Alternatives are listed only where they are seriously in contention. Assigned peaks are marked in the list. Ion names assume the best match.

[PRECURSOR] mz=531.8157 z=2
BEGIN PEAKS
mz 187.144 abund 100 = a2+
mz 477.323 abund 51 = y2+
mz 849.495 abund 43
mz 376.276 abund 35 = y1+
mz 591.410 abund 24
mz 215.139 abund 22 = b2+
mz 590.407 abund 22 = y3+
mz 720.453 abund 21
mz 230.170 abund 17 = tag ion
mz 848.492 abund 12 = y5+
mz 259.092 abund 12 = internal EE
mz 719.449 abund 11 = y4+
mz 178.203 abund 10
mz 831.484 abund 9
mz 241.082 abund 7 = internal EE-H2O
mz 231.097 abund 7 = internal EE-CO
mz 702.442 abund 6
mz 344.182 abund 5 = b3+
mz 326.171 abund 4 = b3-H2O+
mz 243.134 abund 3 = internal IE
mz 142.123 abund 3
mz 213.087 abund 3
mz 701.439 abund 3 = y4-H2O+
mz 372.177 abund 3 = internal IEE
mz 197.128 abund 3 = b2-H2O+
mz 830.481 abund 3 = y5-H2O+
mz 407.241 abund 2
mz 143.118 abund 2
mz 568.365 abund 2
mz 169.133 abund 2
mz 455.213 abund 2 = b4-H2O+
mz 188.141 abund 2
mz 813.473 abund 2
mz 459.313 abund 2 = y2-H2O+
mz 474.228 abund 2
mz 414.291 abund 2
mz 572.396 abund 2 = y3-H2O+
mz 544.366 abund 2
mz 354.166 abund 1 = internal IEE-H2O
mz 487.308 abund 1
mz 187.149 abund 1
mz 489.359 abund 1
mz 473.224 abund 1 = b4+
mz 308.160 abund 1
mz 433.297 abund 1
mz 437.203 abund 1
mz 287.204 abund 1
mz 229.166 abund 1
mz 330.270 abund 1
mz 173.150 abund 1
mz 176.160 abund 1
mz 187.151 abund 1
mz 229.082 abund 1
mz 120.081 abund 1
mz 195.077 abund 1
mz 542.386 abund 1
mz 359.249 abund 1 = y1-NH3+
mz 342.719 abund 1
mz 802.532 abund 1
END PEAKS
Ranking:
1) TIEELTK(tmt) - 99%
Modified residues: a TMT 6/10/11-plex tag on K7
Chemical formula: C44[13C]4H84N9[15N]O16
Monoisotopic mass: 1061.6171 Da
Mass error: -0.3 ppm
Share of listed intensity explained: 67%
Cleavages seen: 5 of 6
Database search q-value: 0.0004
Taxon: Mus musculus
Residues the ladder does not order: T1-I2

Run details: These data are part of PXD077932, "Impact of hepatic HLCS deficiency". Species of origin: Mus musculus. Sample details: run type: fraction series; material: liver; genotype: Hlcs floxed; time: 24 h fasted; tmt mix: eGFP-injected control and iCre-injected Hlcs liver knockout; fraction: 10. The digestion used trypsin. The instrument was Orbitrap Fusion Lumos, and the fragmentation method was HCD.